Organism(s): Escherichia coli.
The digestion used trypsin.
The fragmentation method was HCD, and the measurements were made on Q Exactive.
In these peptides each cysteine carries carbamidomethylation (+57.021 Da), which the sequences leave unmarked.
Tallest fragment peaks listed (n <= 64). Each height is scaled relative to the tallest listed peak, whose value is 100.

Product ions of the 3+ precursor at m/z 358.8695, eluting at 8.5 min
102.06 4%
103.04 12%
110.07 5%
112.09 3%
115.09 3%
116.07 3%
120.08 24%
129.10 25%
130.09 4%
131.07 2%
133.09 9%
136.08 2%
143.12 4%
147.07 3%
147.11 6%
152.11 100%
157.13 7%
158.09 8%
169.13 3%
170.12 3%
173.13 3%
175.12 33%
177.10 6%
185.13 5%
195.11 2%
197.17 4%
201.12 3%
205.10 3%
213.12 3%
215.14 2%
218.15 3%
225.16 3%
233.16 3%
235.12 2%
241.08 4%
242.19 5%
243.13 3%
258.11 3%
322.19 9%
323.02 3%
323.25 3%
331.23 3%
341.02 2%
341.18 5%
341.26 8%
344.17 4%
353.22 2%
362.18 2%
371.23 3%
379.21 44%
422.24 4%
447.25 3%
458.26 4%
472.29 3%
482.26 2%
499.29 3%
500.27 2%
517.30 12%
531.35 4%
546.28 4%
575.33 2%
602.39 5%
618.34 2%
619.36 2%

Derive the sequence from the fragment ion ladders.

For the precursor at m/z 358.8695 in charge state 3+, the neutral mass is 1073.587 Da.

We read the y series from the C-terminus, starting from water plus a proton (19.018):
y1 175.12: +156.10 = R
y2 322.19: +147.07 = F
y3 379.21: +57.02 = G
y 575.33: +196.12 = a gap (could be P + V, in either order)
Subtract the last y ion from the whole peptide (MH+): 499.26 = a stretch of undetermined residues

b series, read from the N-terminus, starting from a proton (1.007):
b2 242.19: +241.18 = a gap (could be K + L/I, in either order)
b3 371.23: +129.04 = E
b4 500.27: +129.04 = E

These steps get as far as <241.18>EE<196.12>GFR, leaving the gaps open.

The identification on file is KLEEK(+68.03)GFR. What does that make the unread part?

Gap 241.18 -> KL (241.179)
Gap 196.12 -> K(+68.03) (196.121)
Whole peptide: calculated 1073.587 Da, measured 1073.587.

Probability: 99%
Annotated peaks: immonium E (102.06), immonium R-NH3 (112.09), immonium F (120.08), y1-NH3 (158.09), y1 (175.12), b2-NH3 (225.16), b2 (242.19), y2 (322.19), b3-H2O (353.22), y3-NH3 (362.18), b3 (371.23), y3 (379.21), b4-H2O (482.26), b4 (500.27), y4 (575.33)